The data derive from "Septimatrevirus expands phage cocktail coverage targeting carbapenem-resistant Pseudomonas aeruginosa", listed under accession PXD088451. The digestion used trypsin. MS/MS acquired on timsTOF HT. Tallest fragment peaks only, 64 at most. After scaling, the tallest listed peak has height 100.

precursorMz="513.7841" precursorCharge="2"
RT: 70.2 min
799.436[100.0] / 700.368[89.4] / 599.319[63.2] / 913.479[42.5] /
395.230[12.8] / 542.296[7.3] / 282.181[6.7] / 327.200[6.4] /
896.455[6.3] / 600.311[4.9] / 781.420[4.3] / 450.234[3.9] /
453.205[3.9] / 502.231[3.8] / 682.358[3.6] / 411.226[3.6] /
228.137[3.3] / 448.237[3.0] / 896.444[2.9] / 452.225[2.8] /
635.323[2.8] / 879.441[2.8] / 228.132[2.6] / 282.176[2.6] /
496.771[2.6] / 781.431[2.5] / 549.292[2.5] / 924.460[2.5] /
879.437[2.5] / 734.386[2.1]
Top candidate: LNVTGFFTK (confident, 99%)
Calculated monoisotopic mass: 1025.5546 Da | Precursor error: -0.9 ppm | Neutral mass: 1025.554 Da | Order not fixed by the main ion series: F7-K9
Assignments: 228.137 = b2, 327.200 = b3, 395.230 = y3, 411.226 = b4-NH3, 448.237 = y8-H2O(2+), 542.296 = y4, 599.319 = y5, 682.358 = y6-H2O, 700.368 = y6, 781.420 = y7-H2O, 799.436 = y7, 896.455 = y8-NH3, 913.479 = y8